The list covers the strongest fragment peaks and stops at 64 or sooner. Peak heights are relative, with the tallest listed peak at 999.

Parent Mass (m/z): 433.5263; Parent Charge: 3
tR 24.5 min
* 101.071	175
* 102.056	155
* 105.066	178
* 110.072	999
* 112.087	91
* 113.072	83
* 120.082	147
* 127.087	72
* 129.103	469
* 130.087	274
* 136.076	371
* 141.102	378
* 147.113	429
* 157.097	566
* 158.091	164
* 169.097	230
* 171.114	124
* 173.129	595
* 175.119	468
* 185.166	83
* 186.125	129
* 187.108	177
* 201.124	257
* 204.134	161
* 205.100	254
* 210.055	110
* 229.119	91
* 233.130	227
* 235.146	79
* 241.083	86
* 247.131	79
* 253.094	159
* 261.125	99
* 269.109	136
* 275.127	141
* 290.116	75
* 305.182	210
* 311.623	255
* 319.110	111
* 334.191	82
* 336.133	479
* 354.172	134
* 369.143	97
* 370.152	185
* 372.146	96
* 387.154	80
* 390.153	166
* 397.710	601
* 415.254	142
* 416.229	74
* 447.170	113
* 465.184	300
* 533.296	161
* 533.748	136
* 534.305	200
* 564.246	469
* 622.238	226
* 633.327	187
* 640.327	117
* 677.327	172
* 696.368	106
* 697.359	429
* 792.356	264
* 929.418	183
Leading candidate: unknown
Measured neutral mass: 1297.557 Da

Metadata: The study's record names Caenorhabditis elegans and Homo sapiens. The digestion used trypsin. Measured on Q Exactive HF (HCD).